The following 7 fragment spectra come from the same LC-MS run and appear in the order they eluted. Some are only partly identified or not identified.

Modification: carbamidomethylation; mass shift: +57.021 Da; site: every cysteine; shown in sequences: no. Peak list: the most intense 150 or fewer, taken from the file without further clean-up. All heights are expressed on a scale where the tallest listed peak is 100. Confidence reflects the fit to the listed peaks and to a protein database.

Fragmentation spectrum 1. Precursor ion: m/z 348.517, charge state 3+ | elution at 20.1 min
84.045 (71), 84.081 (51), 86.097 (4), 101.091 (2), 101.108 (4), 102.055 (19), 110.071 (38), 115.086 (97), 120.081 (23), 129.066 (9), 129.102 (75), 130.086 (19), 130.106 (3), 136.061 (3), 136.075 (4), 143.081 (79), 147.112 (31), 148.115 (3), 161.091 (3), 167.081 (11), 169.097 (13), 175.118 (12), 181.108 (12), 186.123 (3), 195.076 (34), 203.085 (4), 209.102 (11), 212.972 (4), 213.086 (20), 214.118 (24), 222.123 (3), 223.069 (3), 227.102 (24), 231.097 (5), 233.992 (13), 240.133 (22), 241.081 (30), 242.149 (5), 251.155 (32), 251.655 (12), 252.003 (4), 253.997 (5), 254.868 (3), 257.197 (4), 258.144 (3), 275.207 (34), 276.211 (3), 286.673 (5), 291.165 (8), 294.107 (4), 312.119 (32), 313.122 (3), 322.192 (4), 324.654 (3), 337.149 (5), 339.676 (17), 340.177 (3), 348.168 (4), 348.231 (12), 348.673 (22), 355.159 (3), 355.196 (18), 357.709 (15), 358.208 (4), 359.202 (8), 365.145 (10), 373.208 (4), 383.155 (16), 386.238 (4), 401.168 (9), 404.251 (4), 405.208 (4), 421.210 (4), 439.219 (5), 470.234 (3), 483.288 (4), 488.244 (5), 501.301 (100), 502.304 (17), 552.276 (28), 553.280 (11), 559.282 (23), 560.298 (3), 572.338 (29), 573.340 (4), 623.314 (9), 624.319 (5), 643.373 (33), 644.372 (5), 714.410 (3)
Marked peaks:
m/z 147.112: y1 +K
m/z 275.207: y2 +K
m/z 404.251: y3 +E
m/z 501.301: y4 +P
m/z 251.155: y4^2+
m/z 572.338: y5 +A
m/z 286.673: y5^2+
m/z 643.373: y6 +A
m/z 322.192: y6^2+
m/z 714.410: y7 +A
m/z 357.709: y7^2+
m/z 401.168: b4
m/z 129.102: y1-H2O
m/z 130.086: y1-NH3
m/z 257.197: y2-H2O
m/z 386.238: y3-H2O
m/z 483.288: y4-H2O
m/z 242.149: y4-H2O^2+
m/z 241.081: b2-H2O
m/z 312.119: b3-H2O
m/z 383.155: b4-H2O
m/z 102.055: a1
m/z 231.097: a2
m/z 214.118: int AAA
m/z 240.133: int AAP
m/z 355.196: int PEK
m/z 84.045: imm. E-H2O
m/z 84.081: imm. K-NH3
m/z 101.108: imm. K
m/z 130.106: y1-H2O isotope
m/z 148.115: y1 isotope
m/z 251.655: y4^2+ isotope
m/z 276.211: y2 isotope
m/z 313.122: b3-H2O isotope
m/z 358.208: y7^2+ isotope
m/z 502.304: y4 isotope
m/z 573.340: y5 isotope
m/z 644.372: y6 isotope
Suggested sequence: EEAAAAPEKK
P(correct): 99%
Neutral mass: 1042.529 Da

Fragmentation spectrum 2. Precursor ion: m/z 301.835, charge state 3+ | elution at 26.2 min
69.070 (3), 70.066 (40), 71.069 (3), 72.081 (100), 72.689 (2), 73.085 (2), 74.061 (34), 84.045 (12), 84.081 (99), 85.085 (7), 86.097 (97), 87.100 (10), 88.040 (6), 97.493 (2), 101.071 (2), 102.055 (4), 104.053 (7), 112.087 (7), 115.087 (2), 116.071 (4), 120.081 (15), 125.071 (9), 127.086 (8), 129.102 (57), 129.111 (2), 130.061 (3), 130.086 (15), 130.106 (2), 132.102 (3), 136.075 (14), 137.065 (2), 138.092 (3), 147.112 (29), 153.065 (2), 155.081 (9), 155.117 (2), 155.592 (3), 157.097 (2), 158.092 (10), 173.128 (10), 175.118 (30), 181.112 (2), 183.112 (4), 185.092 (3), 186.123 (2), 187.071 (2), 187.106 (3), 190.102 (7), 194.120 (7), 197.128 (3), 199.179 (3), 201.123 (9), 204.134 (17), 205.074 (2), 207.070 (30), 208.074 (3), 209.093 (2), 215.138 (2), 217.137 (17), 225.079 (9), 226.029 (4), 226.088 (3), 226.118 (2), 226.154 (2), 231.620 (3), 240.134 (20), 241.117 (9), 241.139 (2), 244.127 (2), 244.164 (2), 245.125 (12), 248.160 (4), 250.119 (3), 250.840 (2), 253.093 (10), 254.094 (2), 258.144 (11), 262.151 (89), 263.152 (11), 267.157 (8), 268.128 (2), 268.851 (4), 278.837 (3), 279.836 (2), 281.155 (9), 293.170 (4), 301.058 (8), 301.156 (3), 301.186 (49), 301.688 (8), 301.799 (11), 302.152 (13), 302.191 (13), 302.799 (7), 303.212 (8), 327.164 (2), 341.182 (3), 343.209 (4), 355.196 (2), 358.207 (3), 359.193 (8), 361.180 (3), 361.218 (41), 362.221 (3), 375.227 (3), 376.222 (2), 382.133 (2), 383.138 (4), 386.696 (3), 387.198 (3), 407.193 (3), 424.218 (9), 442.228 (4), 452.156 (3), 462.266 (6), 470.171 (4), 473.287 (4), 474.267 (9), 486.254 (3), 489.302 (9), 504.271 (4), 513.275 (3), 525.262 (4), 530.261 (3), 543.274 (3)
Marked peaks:
m/z 175.118: y1 +R
m/z 262.151: y2 +S
m/z 361.218: y3 +V
m/z 181.112: y3^2+
m/z 462.266: y4 +T
m/z 258.144: b2 +KE
m/z 355.196: b3 +P
m/z 442.228: b4 +S
m/z 543.274: b5 +T
m/z 158.092: y1-NH3
m/z 245.125: y2-NH3
m/z 343.209: y3-H2O
m/z 240.134: b2-H2O
m/z 241.117: b2-NH3
m/z 424.218: b4-H2O
m/z 525.262: b5-H2O
m/z 70.066: imm. P
m/z 72.081: imm. V
m/z 74.061: imm. T
m/z 84.045: imm. E-H2O
m/z 84.081: imm. K-NH3
m/z 102.055: imm. E
m/z 112.087: imm. R-NH3
m/z 71.069: imm. P isotope
m/z 73.085: imm. V isotope
m/z 85.085: imm. K-NH3 isotope
m/z 241.139: b2-H2O isotope
m/z 263.152: y2 isotope
m/z 362.221: y3 isotope
Suggested sequence: KEPSTVSR
P(correct): 99%
Neutral mass: 902.483 Da

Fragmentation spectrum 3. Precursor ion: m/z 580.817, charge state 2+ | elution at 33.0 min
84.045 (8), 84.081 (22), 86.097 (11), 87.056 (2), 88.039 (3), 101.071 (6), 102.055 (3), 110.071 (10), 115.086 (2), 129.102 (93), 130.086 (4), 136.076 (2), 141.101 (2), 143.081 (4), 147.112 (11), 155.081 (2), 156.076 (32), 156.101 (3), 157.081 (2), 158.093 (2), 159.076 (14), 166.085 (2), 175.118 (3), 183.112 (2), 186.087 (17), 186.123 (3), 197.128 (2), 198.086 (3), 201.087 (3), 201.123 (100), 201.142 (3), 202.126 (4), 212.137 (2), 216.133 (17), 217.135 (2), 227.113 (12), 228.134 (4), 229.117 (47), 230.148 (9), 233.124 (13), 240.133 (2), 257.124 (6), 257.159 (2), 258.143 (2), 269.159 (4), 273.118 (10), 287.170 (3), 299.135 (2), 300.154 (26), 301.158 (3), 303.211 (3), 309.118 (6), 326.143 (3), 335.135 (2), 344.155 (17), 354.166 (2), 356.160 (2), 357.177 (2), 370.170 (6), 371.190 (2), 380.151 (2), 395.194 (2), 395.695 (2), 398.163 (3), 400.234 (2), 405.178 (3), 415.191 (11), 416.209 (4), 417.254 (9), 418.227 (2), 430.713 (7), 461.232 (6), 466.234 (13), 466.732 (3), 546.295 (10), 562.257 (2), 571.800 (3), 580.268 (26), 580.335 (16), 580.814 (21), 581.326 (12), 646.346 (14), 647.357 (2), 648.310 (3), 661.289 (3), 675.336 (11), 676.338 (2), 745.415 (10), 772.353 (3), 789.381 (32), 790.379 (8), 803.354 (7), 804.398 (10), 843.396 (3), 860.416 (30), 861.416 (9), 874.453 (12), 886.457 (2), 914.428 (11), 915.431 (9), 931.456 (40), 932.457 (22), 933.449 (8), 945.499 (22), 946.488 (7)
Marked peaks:
m/z 147.112: y1 +K
m/z 461.232: y4 +GEQ
m/z 646.346: y6 +GK
m/z 745.415: y7 +V
m/z 874.453: y8 +E
m/z 945.499: y9 +A
m/z 216.133: b2 +SK
m/z 287.170: b3 +A
m/z 416.209: b4 +E
m/z 258.143: b5^2+ +V
m/z 886.457: b9
m/z 129.102: y1-H2O
m/z 130.086: y1-NH3
m/z 257.159: y2-H2O
m/z 269.159: b3-H2O
m/z 580.814: parent^2+
m/z 84.045: imm. E-H2O
m/z 84.081: imm. K-NH3
m/z 101.071: imm. Q
m/z 102.055: imm. E
m/z 217.135: b2 isotope
Suggested sequence: SKAEVGKGEQK
P(correct): 90%
Neutral mass: 1159.619 Da
Apparently also in the isolation window: DIAANEENRK, charge 2, m/z 580.29; its peaks: b2 229.117, b3 300.154, y2 303.211, b4 371.190, y3 417.254, y4 546.295, y5 675.336, y6 789.381, y7 860.416, y8 931.456

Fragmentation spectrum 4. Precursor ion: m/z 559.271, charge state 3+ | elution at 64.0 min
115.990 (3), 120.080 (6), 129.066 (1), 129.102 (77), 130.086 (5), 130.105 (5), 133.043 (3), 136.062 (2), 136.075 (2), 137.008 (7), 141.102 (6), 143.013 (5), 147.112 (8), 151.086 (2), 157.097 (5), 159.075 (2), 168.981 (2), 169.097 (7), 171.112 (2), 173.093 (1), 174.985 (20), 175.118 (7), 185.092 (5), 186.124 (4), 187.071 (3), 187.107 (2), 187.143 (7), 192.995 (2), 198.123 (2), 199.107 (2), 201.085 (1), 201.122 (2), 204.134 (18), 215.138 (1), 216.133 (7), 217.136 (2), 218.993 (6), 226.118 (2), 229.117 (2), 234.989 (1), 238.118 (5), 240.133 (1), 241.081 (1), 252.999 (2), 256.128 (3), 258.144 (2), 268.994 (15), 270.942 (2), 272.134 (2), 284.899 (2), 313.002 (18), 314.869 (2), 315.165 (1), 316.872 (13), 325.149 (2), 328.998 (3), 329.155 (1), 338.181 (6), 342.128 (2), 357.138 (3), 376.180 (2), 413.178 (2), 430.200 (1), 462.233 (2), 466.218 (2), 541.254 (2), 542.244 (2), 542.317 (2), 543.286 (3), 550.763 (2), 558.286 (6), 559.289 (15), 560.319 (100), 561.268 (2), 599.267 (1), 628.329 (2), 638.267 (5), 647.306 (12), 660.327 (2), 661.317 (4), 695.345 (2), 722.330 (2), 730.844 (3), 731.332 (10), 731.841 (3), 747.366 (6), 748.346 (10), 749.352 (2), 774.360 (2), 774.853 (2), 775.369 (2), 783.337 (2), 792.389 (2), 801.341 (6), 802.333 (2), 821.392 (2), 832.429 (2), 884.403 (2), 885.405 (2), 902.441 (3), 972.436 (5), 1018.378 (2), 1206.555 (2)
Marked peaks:
m/z 147.112: y1 +K
m/z 204.134: y2 +G
m/z 462.233: y5 +SGN
m/z 660.327: y7 +TP
m/z 747.366: y8 +S
m/z 730.844: y15^2+
m/z 774.360: y16^2+ +S
m/z 216.133: b2 +KS
m/z 157.097: b3^2+ +P
m/z 792.389: b8
m/z 129.102: y1-H2O
m/z 130.086: y1-NH3
m/z 186.124: y2-H2O
m/z 187.107: y2-NH3
m/z 722.330: y15-NH3^2+
m/z 198.123: b2-H2O
m/z 199.107: b2-NH3
m/z 541.254: b6-NH3
m/z 775.369: b8-NH3
m/z 550.763: b11-NH3^2+
m/z 120.080: imm. F
m/z 130.105: y1-H2O isotope
m/z 217.136: b2 isotope
Suggested sequence: KSPASSFSHSTPSGNGK
P(correct): 99%
Neutral mass: 1674.791 Da

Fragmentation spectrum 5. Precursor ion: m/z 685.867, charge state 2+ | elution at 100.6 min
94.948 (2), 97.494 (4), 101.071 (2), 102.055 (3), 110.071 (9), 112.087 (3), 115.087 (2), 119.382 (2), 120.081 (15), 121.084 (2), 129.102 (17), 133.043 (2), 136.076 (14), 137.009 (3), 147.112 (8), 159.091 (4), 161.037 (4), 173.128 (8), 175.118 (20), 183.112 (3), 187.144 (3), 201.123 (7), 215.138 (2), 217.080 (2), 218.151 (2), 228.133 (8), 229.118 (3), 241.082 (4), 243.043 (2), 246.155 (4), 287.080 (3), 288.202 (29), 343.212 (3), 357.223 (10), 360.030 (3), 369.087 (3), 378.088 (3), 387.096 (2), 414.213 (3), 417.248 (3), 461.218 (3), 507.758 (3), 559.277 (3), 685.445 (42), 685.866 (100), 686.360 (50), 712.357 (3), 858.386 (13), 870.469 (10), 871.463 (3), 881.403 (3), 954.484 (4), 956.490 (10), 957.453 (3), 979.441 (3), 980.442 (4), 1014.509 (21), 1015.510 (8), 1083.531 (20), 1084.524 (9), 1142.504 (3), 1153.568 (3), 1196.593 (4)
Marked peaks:
m/z 175.118: y1 +R
m/z 288.202: y2 +L
m/z 417.248: y3 +E
m/z 1014.509: y8
m/z 507.758: y8^2+
m/z 201.123: b2 +SL
m/z 357.223: b3 +R
m/z 712.357: b6 +PEE
m/z 954.484: b8 +IE
m/z 1083.531: b9 +E
m/z 1153.568: y9-NH3
m/z 183.112: b2-H2O
m/z 173.128: a2
m/z 685.866: parent^2+
m/z 102.055: imm. E
m/z 112.087: imm. R-NH3
m/z 1015.510: y8 isotope
Suggested sequence: SLRPEEIEELR
P(correct): 99%
Neutral mass: 1369.719 Da

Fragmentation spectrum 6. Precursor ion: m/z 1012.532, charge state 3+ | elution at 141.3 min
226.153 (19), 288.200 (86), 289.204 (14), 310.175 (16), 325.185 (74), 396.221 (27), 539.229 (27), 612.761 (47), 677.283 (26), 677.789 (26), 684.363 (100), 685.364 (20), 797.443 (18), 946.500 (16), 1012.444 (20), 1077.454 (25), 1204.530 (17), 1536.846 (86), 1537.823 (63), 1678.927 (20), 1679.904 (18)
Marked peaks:
m/z 288.200: y2 +IR
m/z 684.363: y6
m/z 797.443: y7 +L
m/z 1536.846: y14
m/z 1678.927: y16 +AA
m/z 396.221: b4
m/z 325.185: int QPV
m/z 289.204: y2 isotope
m/z 685.364: y6 isotope
Suggested sequence: AQPVQAFGSTLQEAAPSQLEGKLPSPDIR
P(correct): 60%
Alternative assignments: other [40%]
Neutral mass: 3034.574 Da

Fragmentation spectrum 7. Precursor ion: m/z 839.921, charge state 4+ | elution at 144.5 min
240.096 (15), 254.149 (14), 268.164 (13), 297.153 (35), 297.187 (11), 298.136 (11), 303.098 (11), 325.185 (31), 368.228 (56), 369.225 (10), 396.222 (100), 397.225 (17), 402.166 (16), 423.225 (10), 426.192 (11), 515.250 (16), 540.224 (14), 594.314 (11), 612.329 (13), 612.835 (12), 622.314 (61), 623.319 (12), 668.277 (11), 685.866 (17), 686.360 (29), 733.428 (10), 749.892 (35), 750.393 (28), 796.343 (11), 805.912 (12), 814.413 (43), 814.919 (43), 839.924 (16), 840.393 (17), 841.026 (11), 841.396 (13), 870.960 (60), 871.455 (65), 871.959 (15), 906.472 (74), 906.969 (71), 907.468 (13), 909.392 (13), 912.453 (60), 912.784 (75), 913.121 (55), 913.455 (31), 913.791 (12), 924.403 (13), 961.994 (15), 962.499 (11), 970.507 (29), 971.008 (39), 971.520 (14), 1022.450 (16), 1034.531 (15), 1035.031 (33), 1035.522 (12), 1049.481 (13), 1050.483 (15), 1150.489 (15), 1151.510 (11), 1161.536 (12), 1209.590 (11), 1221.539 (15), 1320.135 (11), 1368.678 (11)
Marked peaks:
m/z 612.329: y12^2+
m/z 685.866: y13^2+ +F
m/z 749.892: y14^2+ +Q
m/z 814.413: y15^2+ +E
m/z 870.960: y16^2+ +L
m/z 906.472: y17^2+ +A
m/z 970.507: y18^2+ +Q
m/z 1034.531: y19^2+ +Q
m/z 912.453: y25^3+
m/z 297.153: b4
m/z 396.222: b5 +V
m/z 622.314: b7 +PE
m/z 1161.536: b12
m/z 961.994: y18-NH3^2+
m/z 368.228: a5
m/z 268.164: int APV
m/z 325.185: int GAPV
m/z 540.224: int PPSEE
m/z 397.225: b5 isotope
m/z 612.835: y12^2+ isotope
m/z 623.319: b7 isotope
m/z 750.393: y14^2+ isotope
m/z 814.919: y15^2+ isotope
m/z 871.455: y16^2+ isotope
m/z 871.959: y16^2+ 2nd isotope
m/z 906.969: y17^2+ isotope
m/z 907.468: y17^2+ 2nd isotope
m/z 912.784: y25^3+ isotope
m/z 913.121: y25^3+ 2nd isotope
m/z 913.455: y25^3+ 3rd isotope
m/z 962.499: y18-NH3^2+ isotope
m/z 971.008: y18^2+ isotope
m/z 1035.031: y19^2+ isotope
Suggested sequence: AGAPVPEPPSEEQQQALEQFASAAAHSTPVRR
P(correct): 90%
Neutral mass: 3355.655 Da

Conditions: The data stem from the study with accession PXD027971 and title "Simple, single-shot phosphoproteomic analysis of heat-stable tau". Species listed for the study: Macaca mulatta and Rattus norvegicus. Sample conditions: material: dorsolateral prefrontal cortex; time: 28.6 years of age; age group: aged; extract: heat-stable fraction, total lysate (unenriched). The protease used was trypsin. For these measurements the instrument was Q Exactive.